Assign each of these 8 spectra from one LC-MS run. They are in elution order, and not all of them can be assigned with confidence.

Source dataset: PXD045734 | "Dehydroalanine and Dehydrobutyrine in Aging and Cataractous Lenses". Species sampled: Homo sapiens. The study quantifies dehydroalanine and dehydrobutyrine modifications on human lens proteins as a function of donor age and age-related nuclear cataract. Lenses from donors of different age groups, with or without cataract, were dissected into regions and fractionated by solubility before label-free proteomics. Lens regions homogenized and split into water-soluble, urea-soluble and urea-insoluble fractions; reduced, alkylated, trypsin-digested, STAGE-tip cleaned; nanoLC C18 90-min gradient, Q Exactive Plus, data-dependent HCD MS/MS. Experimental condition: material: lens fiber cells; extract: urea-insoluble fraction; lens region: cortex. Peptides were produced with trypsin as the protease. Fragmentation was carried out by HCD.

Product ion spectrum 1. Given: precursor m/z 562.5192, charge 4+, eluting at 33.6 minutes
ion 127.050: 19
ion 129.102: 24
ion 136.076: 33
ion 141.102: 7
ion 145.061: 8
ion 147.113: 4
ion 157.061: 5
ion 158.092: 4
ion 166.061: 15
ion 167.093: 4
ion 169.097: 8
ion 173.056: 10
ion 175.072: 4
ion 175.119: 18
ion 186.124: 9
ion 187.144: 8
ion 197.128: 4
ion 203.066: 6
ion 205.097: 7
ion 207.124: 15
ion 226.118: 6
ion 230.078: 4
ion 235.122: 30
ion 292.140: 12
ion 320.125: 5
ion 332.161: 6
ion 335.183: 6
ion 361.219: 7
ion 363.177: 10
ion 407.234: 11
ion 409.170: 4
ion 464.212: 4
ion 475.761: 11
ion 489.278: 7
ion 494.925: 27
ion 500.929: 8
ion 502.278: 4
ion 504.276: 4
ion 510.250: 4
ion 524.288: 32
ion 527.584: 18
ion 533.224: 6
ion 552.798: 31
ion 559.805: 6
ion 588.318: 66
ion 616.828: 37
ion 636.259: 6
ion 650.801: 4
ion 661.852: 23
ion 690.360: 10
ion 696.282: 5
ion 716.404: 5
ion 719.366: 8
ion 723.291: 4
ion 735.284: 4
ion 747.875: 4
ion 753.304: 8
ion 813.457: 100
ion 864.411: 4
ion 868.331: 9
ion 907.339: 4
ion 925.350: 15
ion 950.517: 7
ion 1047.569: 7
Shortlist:
* (cam)-GDYKDSSDFGAPHPQVQSVR (0.45)
* GDYK(cam)DSSDFGAPHPQVQSVR (0.15)
* GDYKD(cam)SSDFGAPHPQVQSVR (0.10)
Labelled peaks (first sequence):
ion 127.050: 19 <?>
ion 129.102: 24 <?>
ion 136.076: 33 <immonium Y>
ion 141.102: 7 <int. AP-CO>
ion 145.061: 8 <?>
ion 147.113: 4 <?>
ion 157.061: 5 <int. SS-H2O>
ion 158.092: 4 <y1-NH3>
ion 166.061: 15 <?>
ion 167.093: 4 <?>
ion 169.097: 8 <int. AP>
ion 173.056: 10 <?>
ion 175.072: 4 <int. SS>
ion 175.119: 18 <y1>
ion 186.124: 9 <?>
ion 187.144: 8 <?>
ion 197.128: 4 <?>
ion 203.066: 6 <int. DS>
ion 205.097: 7 <int. FG>
ion 207.124: 15 <?>
ion 226.118: 6 <int. PQ>
ion 230.078: 4 <b2>
ion 235.122: 30 <?>
ion 292.140: 12 <?>
ion 320.125: 5 <int. DFG>
ion 332.161: 6 <?>
ion 335.183: 6 <?>
ion 361.219: 7 <y3>
ion 363.177: 10 <int. HPQ>
ion 407.234: 11 <y7^2>
ion 409.170: 4 <?>
ion 464.212: 4 <?>
ion 475.761: 11 <y8^2>
ion 489.278: 7 <y4>
ion 494.925: 27 <?>
ion 500.929: 8 <?>
ion 502.278: 4 <?>
ion 504.276: 4 <?>
ion 510.250: 4 <?>
ion 524.288: 32 <y9^2>
ion 527.584: 18 <?>
ion 533.224: 6 <?>
ion 552.798: 31 <?>
ion 559.805: 6 <y10^2>
ion 588.318: 66 <y11^2>
ion 616.828: 37 <?>
ion 636.259: 6 <b5>
ion 650.801: 4 <?>
ion 661.852: 23 <y12^2>
ion 690.360: 10 <?>
ion 696.282: 5 <?>
ion 716.404: 5 <y6>
ion 719.366: 8 <y13^2>
ion 723.291: 4 <b6>
ion 735.284: 4 <?>
ion 747.875: 4 <?>
ion 753.304: 8 <?>
ion 813.457: 100 <y7>
ion 864.411: 4 <?>
ion 868.331: 9 <?>
ion 907.339: 4 <b8-H2O>
ion 925.350: 15 <b8>
ion 950.517: 7 <y8>
ion 1047.569: 7 <y9>

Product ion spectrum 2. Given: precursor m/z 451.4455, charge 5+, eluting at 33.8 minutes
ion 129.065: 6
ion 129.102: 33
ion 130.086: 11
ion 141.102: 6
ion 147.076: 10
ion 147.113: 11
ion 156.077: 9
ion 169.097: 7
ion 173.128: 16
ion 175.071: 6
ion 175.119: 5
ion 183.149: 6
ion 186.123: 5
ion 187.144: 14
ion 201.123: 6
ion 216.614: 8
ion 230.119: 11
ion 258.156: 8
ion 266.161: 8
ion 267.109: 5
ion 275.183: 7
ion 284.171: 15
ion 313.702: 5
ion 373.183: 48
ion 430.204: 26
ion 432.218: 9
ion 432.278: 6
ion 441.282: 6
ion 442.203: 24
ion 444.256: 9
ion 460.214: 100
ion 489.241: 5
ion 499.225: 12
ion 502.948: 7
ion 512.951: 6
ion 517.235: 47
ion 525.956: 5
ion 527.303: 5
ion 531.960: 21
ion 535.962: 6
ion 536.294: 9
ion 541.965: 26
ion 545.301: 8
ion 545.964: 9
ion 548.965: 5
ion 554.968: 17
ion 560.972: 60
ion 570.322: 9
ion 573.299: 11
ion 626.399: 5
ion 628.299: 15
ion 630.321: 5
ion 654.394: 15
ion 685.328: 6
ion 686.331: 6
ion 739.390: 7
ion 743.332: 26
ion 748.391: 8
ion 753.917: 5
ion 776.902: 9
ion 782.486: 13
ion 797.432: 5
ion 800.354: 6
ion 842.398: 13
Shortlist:
* RTDSLSSLRPIK(cam)VDSQEHK (0.55)
* (cam)-RTDSLSSLRPIKVDSQEHK (0.10)
Labelled peaks (first sequence):
ion 129.065: 6 <?>
ion 129.102: 33 <y1-H2O>
ion 130.086: 11 <y1-NH3>
ion 141.102: 6 <?>
ion 147.076: 10 <int. SS-CO>
ion 147.113: 11 <y1>
ion 156.077: 9 <?>
ion 169.097: 7 <?>
ion 173.128: 16 <int. SL-CO>
ion 175.071: 6 <int. SS>
ion 175.119: 5 <?>
ion 183.149: 6 <?>
ion 186.123: 5 <?>
ion 187.144: 14 <?>
ion 201.123: 6 <int. SL>
ion 216.614: 8 <?>
ion 230.119: 11 <?>
ion 258.156: 8 <b2>
ion 266.161: 8 <y2-H2O>
ion 267.109: 5 <int. EH>
ion 275.183: 7 <?>
ion 284.171: 15 <y2>
ion 313.702: 5 <?>
ion 373.183: 48 <b3>
ion 430.204: 26 <?>
ion 432.218: 9 <a4>
ion 432.278: 6 <?>
ion 441.282: 6 <?>
ion 442.203: 24 <b4-H2O>
ion 444.256: 9 <int. SSLR>
ion 460.214: 100 <b4>
ion 489.241: 5 <?>
ion 499.225: 12 <?>
ion 502.948: 7 <y12^3>
ion 512.951: 6 <?>
ion 517.235: 47 <?>
ion 525.956: 5 <?>
ion 527.303: 5 <?>
ion 531.960: 21 <y13^3>
ion 535.962: 6 <?>
ion 536.294: 9 <?>
ion 541.965: 26 <?>
ion 545.301: 8 <a5>
ion 545.964: 9 <?>
ion 548.965: 5 <?>
ion 554.968: 17 <?>
ion 560.972: 60 <y14^3>
ion 570.322: 9 <?>
ion 573.299: 11 <b5>
ion 626.399: 5 <?>
ion 628.299: 15 <y5>
ion 630.321: 5 <?>
ion 654.394: 15 <?>
ion 685.328: 6 <?>
ion 686.331: 6 <?>
ion 739.390: 7 <?>
ion 743.332: 26 <y6>
ion 748.391: 8 <?>
ion 753.917: 5 <y12^2>
ion 776.902: 9 <?>
ion 782.486: 13 <?>
ion 797.432: 5 <y13^2>
ion 800.354: 6 <?>
ion 842.398: 13 <y7>

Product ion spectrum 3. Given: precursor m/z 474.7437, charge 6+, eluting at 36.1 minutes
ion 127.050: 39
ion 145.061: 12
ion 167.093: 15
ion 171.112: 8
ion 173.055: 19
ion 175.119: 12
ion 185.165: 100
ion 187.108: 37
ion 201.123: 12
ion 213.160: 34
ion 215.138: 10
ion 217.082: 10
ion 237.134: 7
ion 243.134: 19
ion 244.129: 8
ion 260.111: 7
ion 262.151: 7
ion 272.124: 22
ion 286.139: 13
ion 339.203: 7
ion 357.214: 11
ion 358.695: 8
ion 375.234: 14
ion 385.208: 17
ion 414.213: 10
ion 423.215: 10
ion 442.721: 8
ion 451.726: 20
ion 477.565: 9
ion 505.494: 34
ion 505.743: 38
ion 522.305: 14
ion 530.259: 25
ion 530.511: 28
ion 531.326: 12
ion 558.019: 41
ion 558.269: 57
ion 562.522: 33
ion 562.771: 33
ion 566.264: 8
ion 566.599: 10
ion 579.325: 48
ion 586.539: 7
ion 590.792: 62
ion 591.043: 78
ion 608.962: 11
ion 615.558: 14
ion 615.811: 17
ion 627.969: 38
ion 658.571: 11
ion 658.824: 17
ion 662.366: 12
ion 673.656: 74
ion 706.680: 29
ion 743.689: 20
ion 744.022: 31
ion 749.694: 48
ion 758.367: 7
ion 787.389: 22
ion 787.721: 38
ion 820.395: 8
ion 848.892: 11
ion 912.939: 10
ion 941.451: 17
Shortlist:
* VLGDVIEVHGKH(cam)EERQDEHGFISR (0.25)
* VLGDVIEVHGKHEERQDEH(cam)GFISR (0.10)
* VLGDVIEVHGKHEERQDE(cam)HGFISR (0.10)
* VLGDVIEVHGKHE(cam)ERQDEHGFISR (0.05)
Labelled peaks (first sequence):
ion 127.050: 39 <?>
ion 145.061: 12 <?>
ion 167.093: 15 <?>
ion 171.112: 8 <?>
ion 173.055: 19 <?>
ion 175.119: 12 <y1>
ion 185.165: 100 <a2>
ion 187.108: 37 <?>
ion 201.123: 12 <?>
ion 213.160: 34 <b2>
ion 215.138: 10 <?>
ion 217.082: 10 <?>
ion 237.134: 7 <?>
ion 243.134: 19 <?>
ion 244.129: 8 <?>
ion 260.111: 7 <?>
ion 262.151: 7 <y2>
ion 272.124: 22 <int. GDV>
ion 286.139: 13 <int. LGD>
ion 339.203: 7 <?>
ion 357.214: 11 <a4>
ion 358.695: 8 <y6^2>
ion 375.234: 14 <y3>
ion 385.208: 17 <b4>
ion 414.213: 10 <y7-H2O^2>
ion 423.215: 10 <y7^2>
ion 442.721: 8 <?>
ion 451.726: 20 <?>
ion 477.565: 9 <?>
ion 505.494: 34 <?>
ion 505.743: 38 <?>
ion 522.305: 14 <y4>
ion 530.259: 25 <?>
ion 530.511: 28 <?>
ion 531.326: 12 <?>
ion 558.019: 41 <?>
ion 558.269: 57 <?>
ion 562.522: 33 <?>
ion 562.771: 33 <?>
ion 566.264: 8 <y13^3>
ion 566.599: 10 <y13^3 isotope>
ion 579.325: 48 <y5>
ion 586.539: 7 <?>
ion 590.792: 62 <?>
ion 591.043: 78 <?>
ion 608.962: 11 <y14^3>
ion 615.558: 14 <?>
ion 615.811: 17 <?>
ion 627.969: 38 <y15^3>
ion 658.571: 11 <?>
ion 658.824: 17 <?>
ion 662.366: 12 <b12-H2O^2>
ion 673.656: 74 <y16^3>
ion 706.680: 29 <y17^3>
ion 743.689: 20 <?>
ion 744.022: 31 <?>
ion 749.694: 48 <y18^3>
ion 758.367: 7 <?>
ion 787.389: 22 <y19^3>
ion 787.721: 38 <y19^3 isotope>
ion 820.395: 8 <?>
ion 848.892: 11 <y13^2>
ion 912.939: 10 <y14^2>
ion 941.451: 17 <y15^2>

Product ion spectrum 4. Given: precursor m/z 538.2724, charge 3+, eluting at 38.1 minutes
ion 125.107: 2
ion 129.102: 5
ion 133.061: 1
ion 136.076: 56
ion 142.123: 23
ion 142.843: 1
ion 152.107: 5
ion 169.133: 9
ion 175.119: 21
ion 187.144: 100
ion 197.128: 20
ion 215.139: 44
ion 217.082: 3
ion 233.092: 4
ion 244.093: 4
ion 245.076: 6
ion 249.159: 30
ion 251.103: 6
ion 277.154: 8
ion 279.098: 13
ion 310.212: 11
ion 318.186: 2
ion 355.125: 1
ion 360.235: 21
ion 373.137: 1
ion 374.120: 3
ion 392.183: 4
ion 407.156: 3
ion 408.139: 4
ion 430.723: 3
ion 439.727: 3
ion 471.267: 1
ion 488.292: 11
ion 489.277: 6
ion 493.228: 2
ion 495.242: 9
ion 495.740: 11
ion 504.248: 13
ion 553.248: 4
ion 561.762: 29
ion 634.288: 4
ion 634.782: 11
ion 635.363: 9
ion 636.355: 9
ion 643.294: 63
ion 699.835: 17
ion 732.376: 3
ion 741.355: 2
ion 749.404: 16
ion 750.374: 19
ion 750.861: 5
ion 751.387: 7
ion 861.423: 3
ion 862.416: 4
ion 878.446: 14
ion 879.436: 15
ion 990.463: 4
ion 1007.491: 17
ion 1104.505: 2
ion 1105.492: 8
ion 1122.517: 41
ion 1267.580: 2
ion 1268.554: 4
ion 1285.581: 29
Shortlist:
* ITIYDQ(deam)ENFQGKR (0.98)
Matched intensity: 85%
Labelled peaks:
ion 125.107: 2 <?>
ion 129.102: 5 <?>
ion 133.061: 1 <?>
ion 136.076: 56 <immonium Y>
ion 142.123: 23 <?>
ion 142.843: 1 <?>
ion 152.107: 5 <?>
ion 169.133: 9 <?>
ion 175.119: 21 <y1>
ion 187.144: 100 <a2>
ion 197.128: 20 <b2-H2O>
ion 215.139: 44 <b2>
ion 217.082: 3 <int. DQ(deam)-CO>
ion 233.092: 4 <?>
ion 244.093: 4 <int. EN>
ion 245.076: 6 <int. DQ(deam)>
ion 249.159: 30 <int. IY-CO>
ion 251.103: 6 <int. YD-CO>
ion 277.154: 8 <int. IY>
ion 279.098: 13 <int. YD>
ion 310.212: 11 <b3-H2O>
ion 318.186: 2 <y5^2>
ion 355.125: 1 <int. Q(deam)EN-H2O>
ion 360.235: 21 <y3>
ion 373.137: 1 <int. Q(deam)EN>
ion 374.120: 3 <int. DQ(deam)E>
ion 392.183: 4 <int. IYD>
ion 407.156: 3 <?>
ion 408.139: 4 <int. YDQ(deam)>
ion 430.723: 3 <y7-H2O^2>
ion 439.727: 3 <y7^2>
ion 471.267: 1 <y4-NH3>
ion 488.292: 11 <y4>
ion 489.277: 6 <?>
ion 493.228: 2 <int. TIYD>
ion 495.242: 9 <y8-H2O^2>
ion 495.740: 11 <y8-NH3^2>
ion 504.248: 13 <y8^2>
ion 553.248: 4 <y9-NH3^2>
ion 561.762: 29 <y9^2>
ion 634.288: 4 <y10-H2O^2>
ion 634.782: 11 <y10-NH3^2>
ion 635.363: 9 <y5>
ion 636.355: 9 <?>
ion 643.294: 63 <y10^2>
ion 699.835: 17 <y11^2>
ion 732.376: 3 <y6-NH3>
ion 741.355: 2 <y12-H2O^2>
ion 749.404: 16 <y6>
ion 750.374: 19 <?>
ion 750.861: 5 <?>
ion 751.387: 7 <?>
ion 861.423: 3 <y7-NH3>
ion 862.416: 4 <?>
ion 878.446: 14 <y7>
ion 879.436: 15 <?>
ion 990.463: 4 <y8-NH3>
ion 1007.491: 17 <y8>
ion 1104.505: 2 <y9-H2O>
ion 1105.492: 8 <y9-NH3>
ion 1122.517: 41 <y9>
ion 1267.580: 2 <y10-H2O>
ion 1268.554: 4 <y10-NH3>
ion 1285.581: 29 <y10>

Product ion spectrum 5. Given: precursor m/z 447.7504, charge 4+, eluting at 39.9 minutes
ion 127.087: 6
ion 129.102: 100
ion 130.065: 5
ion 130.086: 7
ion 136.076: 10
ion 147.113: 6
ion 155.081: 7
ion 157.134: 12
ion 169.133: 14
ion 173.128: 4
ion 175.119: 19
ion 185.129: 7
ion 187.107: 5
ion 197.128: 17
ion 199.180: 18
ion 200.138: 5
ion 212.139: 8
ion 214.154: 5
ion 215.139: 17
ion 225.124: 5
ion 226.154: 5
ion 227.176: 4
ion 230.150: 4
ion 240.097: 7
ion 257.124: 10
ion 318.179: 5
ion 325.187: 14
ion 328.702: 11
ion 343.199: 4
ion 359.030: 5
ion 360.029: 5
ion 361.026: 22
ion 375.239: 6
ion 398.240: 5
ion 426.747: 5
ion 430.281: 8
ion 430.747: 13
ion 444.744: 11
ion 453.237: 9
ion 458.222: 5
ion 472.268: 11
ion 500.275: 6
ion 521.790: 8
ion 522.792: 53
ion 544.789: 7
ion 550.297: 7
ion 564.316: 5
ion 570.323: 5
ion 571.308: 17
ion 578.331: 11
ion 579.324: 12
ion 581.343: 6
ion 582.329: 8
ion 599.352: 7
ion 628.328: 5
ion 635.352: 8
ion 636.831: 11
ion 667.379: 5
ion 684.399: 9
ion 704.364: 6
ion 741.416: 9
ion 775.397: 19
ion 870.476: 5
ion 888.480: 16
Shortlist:
* IAKEEIFGPVQQIM(cam)K (0.45)
* IAK(cam)EEIFGPVQQIMK (0.10)
Labelled peaks (first sequence):
ion 127.087: 6 <?>
ion 129.102: 100 <y1-H2O>
ion 130.065: 5 <?>
ion 130.086: 7 <y1-NH3>
ion 136.076: 10 <?>
ion 147.113: 6 <y1>
ion 155.081: 7 <?>
ion 157.134: 12 <a2>
ion 169.133: 14 <?>
ion 173.128: 4 <?>
ion 175.119: 19 <?>
ion 185.129: 7 <b2>
ion 187.107: 5 <?>
ion 197.128: 17 <?>
ion 199.180: 18 <?>
ion 200.138: 5 <?>
ion 212.139: 8 <?>
ion 214.154: 5 <?>
ion 215.139: 17 <?>
ion 225.124: 5 <?>
ion 226.154: 5 <?>
ion 227.176: 4 <?>
ion 230.150: 4 <?>
ion 240.097: 7 <?>
ion 257.124: 10 <?>
ion 318.179: 5 <?>
ion 325.187: 14 <?>
ion 328.702: 11 <?>
ion 343.199: 4 <?>
ion 359.030: 5 <?>
ion 360.029: 5 <?>
ion 361.026: 22 <?>
ion 375.239: 6 <?>
ion 398.240: 5 <?>
ion 426.747: 5 <?>
ion 430.281: 8 <?>
ion 430.747: 13 <?>
ion 444.744: 11 <b8^2>
ion 453.237: 9 <?>
ion 458.222: 5 <?>
ion 472.268: 11 <?>
ion 500.275: 6 <?>
ion 521.790: 8 <?>
ion 522.792: 53 <?>
ion 544.789: 7 <?>
ion 550.297: 7 <?>
ion 564.316: 5 <?>
ion 570.323: 5 <?>
ion 571.308: 17 <b5>
ion 578.331: 11 <?>
ion 579.324: 12 <?>
ion 581.343: 6 <?>
ion 582.329: 8 <?>
ion 599.352: 7 <?>
ion 628.328: 5 <?>
ion 635.352: 8 <?>
ion 636.831: 11 <?>
ion 667.379: 5 <?>
ion 684.399: 9 <?>
ion 704.364: 6 <?>
ion 741.416: 9 <?>
ion 775.397: 19 <?>
ion 870.476: 5 <b8-H2O>
ion 888.480: 16 <b8>

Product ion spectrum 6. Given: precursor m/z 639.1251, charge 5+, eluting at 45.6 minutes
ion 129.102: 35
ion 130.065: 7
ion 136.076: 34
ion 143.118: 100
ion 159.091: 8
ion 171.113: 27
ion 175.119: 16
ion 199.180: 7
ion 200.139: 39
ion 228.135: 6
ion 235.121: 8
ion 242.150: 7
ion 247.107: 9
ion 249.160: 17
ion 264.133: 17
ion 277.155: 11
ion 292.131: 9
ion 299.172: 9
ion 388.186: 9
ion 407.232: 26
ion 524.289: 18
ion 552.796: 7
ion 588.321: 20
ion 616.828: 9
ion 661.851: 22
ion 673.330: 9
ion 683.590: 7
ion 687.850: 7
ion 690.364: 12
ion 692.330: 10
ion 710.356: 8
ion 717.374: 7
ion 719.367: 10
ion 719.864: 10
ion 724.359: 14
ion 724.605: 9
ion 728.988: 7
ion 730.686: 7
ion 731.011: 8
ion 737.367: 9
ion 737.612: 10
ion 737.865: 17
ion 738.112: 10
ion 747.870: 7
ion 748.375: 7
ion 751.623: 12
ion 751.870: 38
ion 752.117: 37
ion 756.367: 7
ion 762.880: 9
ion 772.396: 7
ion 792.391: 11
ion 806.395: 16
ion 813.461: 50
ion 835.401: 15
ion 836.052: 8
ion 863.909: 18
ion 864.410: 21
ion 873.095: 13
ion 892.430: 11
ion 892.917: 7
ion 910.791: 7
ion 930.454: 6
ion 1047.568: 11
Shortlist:
* GLQYLLEK(cam)GDYKDSSDFGAPHPQVQSVR (0.25)
* GLQYLLEKGDYK(cam)DSSDFGAPHPQVQSVR (0.25)
* GLQYLLE(cam)KGDYKDSSDFGAPHPQVQSVR (0.10)
* GLQYLLEKGD(cam)YKDSSDFGAPHPQVQSVR (0.05)
Labelled peaks (first sequence):
ion 129.102: 35 <?>
ion 130.065: 7 <?>
ion 136.076: 34 <immonium Y>
ion 143.118: 100 <a2>
ion 159.091: 8 <?>
ion 171.113: 27 <b2>
ion 175.119: 16 <y1>
ion 199.180: 7 <?>
ion 200.139: 39 <int. QV-CO>
ion 228.135: 6 <int. QV>
ion 235.121: 8 <int. PH>
ion 242.150: 7 <int. LQ>
ion 247.107: 9 <?>
ion 249.160: 17 <int. YL-CO>
ion 264.133: 17 <int. QY-CO>
ion 277.155: 11 <int. YL>
ion 292.131: 9 <int. QY>
ion 299.172: 9 <b3>
ion 388.186: 9 <?>
ion 407.232: 26 <y7^2>
ion 524.289: 18 <y9^2>
ion 552.796: 7 <?>
ion 588.321: 20 <y11^2>
ion 616.828: 9 <?>
ion 661.851: 22 <y12^2>
ion 673.330: 9 <y18^3>
ion 683.590: 7 <?>
ion 687.850: 7 <?>
ion 690.364: 12 <?>
ion 692.330: 10 <?>
ion 710.356: 8 <y13-H2O^2>
ion 717.374: 7 <?>
ion 719.367: 10 <y13^2>
ion 719.864: 10 <y13^2 isotope>
ion 724.359: 14 <?>
ion 724.605: 9 <?>
ion 728.988: 7 <?>
ion 730.686: 7 <y20^3>
ion 731.011: 8 <?>
ion 737.367: 9 <?>
ion 737.612: 10 <?>
ion 737.865: 17 <?>
ion 738.112: 10 <?>
ion 747.870: 7 <?>
ion 748.375: 7 <?>
ion 751.623: 12 <?>
ion 751.870: 38 <?>
ion 752.117: 37 <?>
ion 756.367: 7 <?>
ion 762.880: 9 <y14^2>
ion 772.396: 7 <?>
ion 792.391: 11 <y21^3>
ion 806.395: 16 <y15^2>
ion 813.461: 50 <y7>
ion 835.401: 15 <y22^3>
ion 836.052: 8 <?>
ion 863.909: 18 <y16^2>
ion 864.410: 21 <y16^2 isotope>
ion 873.095: 13 <y23^3>
ion 892.430: 11 <?>
ion 892.917: 7 <?>
ion 910.791: 7 <y24^3>
ion 930.454: 6 <?>
ion 1047.568: 11 <y9>

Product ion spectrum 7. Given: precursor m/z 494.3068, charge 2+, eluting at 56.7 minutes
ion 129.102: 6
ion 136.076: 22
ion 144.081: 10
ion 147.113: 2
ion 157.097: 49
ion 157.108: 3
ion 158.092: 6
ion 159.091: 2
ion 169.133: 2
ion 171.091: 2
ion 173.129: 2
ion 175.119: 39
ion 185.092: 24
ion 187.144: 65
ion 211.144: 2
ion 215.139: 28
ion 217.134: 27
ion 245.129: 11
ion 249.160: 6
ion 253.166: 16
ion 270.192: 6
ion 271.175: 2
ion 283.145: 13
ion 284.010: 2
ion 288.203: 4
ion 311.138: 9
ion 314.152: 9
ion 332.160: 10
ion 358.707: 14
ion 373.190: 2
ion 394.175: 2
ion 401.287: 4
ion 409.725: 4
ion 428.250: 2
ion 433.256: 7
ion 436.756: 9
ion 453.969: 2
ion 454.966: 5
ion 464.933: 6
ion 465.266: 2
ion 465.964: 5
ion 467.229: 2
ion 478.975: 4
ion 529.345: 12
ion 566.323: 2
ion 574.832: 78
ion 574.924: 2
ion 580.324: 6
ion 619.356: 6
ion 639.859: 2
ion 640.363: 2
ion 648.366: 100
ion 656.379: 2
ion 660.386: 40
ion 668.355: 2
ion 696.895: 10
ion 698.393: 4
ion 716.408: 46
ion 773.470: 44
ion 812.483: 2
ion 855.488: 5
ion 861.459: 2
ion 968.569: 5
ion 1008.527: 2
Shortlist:
* TLIMQLLR (0.99)
Matched intensity: 31%
Termini: one end was not made by the enzyme
Labelled peaks:
ion 129.102: 6 <?>
ion 136.076: 22 <?>
ion 144.081: 10 <?>
ion 147.113: 2 <?>
ion 157.097: 49 <?>
ion 157.108: 3 <y1-H2O>
ion 158.092: 6 <y1-NH3>
ion 159.091: 2 <?>
ion 169.133: 2 <?>
ion 171.091: 2 <?>
ion 173.129: 2 <?>
ion 175.119: 39 <y1>
ion 185.092: 24 <?>
ion 187.144: 65 <a2>
ion 211.144: 2 <?>
ion 215.139: 28 <b2>
ion 217.134: 27 <?>
ion 245.129: 11 <?>
ion 249.160: 6 <?>
ion 253.166: 16 <?>
ion 270.192: 6 <y2-H2O>
ion 271.175: 2 <y2-NH3>
ion 283.145: 13 <?>
ion 284.010: 2 <?>
ion 288.203: 4 <y2>
ion 311.138: 9 <?>
ion 314.152: 9 <?>
ion 332.160: 10 <?>
ion 358.707: 14 <?>
ion 373.190: 2 <int. IMQ>
ion 394.175: 2 <?>
ion 401.287: 4 <y3>
ion 409.725: 4 <?>
ion 428.250: 2 <?>
ion 433.256: 7 <?>
ion 436.756: 9 <?>
ion 453.969: 2 <?>
ion 454.966: 5 <?>
ion 464.933: 6 <?>
ion 465.266: 2 <?>
ion 465.964: 5 <?>
ion 467.229: 2 <?>
ion 478.975: 4 <?>
ion 529.345: 12 <y4>
ion 566.323: 2 <?>
ion 574.832: 78 <?>
ion 574.924: 2 <?>
ion 580.324: 6 <?>
ion 619.356: 6 <?>
ion 639.859: 2 <?>
ion 640.363: 2 <?>
ion 648.366: 100 <?>
ion 656.379: 2 <?>
ion 660.386: 40 <y5>
ion 668.355: 2 <?>
ion 696.895: 10 <?>
ion 698.393: 4 <?>
ion 716.408: 46 <?>
ion 773.470: 44 <y6>
ion 812.483: 2 <?>
ion 855.488: 5 <?>
ion 861.459: 2 <?>
ion 968.569: 5 <?>
ion 1008.527: 2 <?>

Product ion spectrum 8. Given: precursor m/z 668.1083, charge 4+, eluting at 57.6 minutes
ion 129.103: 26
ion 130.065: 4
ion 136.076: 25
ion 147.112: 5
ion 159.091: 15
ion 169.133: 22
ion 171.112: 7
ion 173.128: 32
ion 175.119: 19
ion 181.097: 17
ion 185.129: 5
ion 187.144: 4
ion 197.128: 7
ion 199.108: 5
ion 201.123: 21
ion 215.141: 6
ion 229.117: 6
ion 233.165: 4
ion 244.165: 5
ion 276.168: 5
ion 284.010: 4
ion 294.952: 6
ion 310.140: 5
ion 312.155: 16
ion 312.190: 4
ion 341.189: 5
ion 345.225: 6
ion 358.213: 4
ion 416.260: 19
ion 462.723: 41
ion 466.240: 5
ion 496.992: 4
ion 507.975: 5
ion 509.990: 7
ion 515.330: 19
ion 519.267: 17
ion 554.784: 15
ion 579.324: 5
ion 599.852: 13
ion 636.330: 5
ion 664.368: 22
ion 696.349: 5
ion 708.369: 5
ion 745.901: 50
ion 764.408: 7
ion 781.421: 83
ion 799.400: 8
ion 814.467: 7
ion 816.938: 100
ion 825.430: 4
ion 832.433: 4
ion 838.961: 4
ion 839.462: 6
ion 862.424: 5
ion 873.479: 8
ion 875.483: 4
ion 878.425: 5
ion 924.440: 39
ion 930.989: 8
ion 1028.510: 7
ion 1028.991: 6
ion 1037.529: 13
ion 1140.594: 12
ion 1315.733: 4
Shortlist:
* KHEAIETDIAAYEERVQ(deam)AVVAVAR (0.95)
Matched intensity: 66%
Labelled peaks:
ion 129.103: 26 <?>
ion 130.065: 4 <?>
ion 136.076: 25 <immonium Y>
ion 147.112: 5 <?>
ion 159.091: 15 <?>
ion 169.133: 22 <?>
ion 171.112: 7 <int. AV>
ion 173.128: 32 <?>
ion 175.119: 19 <y1>
ion 181.097: 17 <?>
ion 185.129: 5 <int. AI>
ion 187.144: 4 <?>
ion 197.128: 7 <?>
ion 199.108: 5 <?>
ion 201.123: 21 <int. DI-CO>
ion 215.141: 6 <?>
ion 229.117: 6 <int. DI>
ion 233.165: 4 <?>
ion 244.165: 5 <?>
ion 276.168: 5 <?>
ion 284.010: 4 <?>
ion 294.952: 6 <?>
ion 310.140: 5 <?>
ion 312.155: 16 <?>
ion 312.190: 4 <?>
ion 341.189: 5 <?>
ion 345.225: 6 <y3>
ion 358.213: 4 <?>
ion 416.260: 19 <y4>
ion 462.723: 41 <b8^2>
ion 466.240: 5 <b4>
ion 496.992: 4 <?>
ion 507.975: 5 <?>
ion 509.990: 7 <?>
ion 515.330: 19 <y5>
ion 519.267: 17 <b9^2>
ion 554.784: 15 <b10^2>
ion 579.324: 5 <b5>
ion 599.852: 13 <y11^2>
ion 636.330: 5 <?>
ion 664.368: 22 <y12^2>
ion 696.349: 5 <?>
ion 708.369: 5 <b6>
ion 745.901: 50 <y13^2>
ion 764.408: 7 <?>
ion 781.421: 83 <y14^2>
ion 799.400: 8 <?>
ion 814.467: 7 <y8>
ion 816.938: 100 <y15^2>
ion 825.430: 4 <?>
ion 832.433: 4 <b23^3>
ion 838.961: 4 <?>
ion 839.462: 6 <?>
ion 862.424: 5 <?>
ion 873.479: 8 <y16^2>
ion 875.483: 4 <?>
ion 878.425: 5 <?>
ion 924.440: 39 <b8>
ion 930.989: 8 <y17^2>
ion 1028.510: 7 <b18^2>
ion 1028.991: 6 <?>
ion 1037.529: 13 <b9>
ion 1140.594: 12 <?>
ion 1315.733: 4 <?>